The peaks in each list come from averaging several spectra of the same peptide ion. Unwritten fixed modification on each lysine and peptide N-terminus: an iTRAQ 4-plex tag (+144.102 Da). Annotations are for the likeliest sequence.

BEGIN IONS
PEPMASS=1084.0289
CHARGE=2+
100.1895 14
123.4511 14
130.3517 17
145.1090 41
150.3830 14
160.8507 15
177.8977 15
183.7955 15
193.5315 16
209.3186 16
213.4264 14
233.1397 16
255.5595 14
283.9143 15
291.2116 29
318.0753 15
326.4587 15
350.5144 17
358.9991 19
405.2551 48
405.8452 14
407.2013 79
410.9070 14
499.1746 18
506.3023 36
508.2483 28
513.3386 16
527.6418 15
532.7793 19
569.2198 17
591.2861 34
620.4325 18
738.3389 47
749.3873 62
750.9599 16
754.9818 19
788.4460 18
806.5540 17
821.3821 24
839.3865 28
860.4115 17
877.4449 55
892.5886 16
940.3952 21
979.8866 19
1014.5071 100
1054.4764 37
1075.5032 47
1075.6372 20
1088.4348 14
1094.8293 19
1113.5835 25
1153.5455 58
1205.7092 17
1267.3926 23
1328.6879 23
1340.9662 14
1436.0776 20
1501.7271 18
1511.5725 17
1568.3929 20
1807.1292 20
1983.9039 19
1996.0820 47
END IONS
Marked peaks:
* 145.1090 = whole tag
* 291.2116 = y1
* 405.2551 = y2
* 407.2013 = b2
* 506.3023 = y3
* 508.2483 = b3
* 591.2861 = b4-H2O
* 738.3389 = b5
* 749.3873 = y5
* 821.3821 = b6-H2O
* 839.3865 = b6
* 860.4115 = y6-NH3
* 877.4449 = y6
* 1014.5071 = y7
* 1054.4764 = b8
* 1075.5032 = prec-NH3++
* 1113.5835 = y8
* 1153.5455 = b9
Putative peptide: FDTTETTNVHQNETNK
Probability: 99%
Formula: C85[13C]6H143N25[15N]2O34 | Theoretical neutral mass: 2166.0433 Da | Share of listed intensity explained: 50% | Order taken from the database: F1-D2, T4-E5, T7-N8, N12-E13

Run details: The origin of the sample is Plasmodium falciparum. Fragmentation technique: HCD.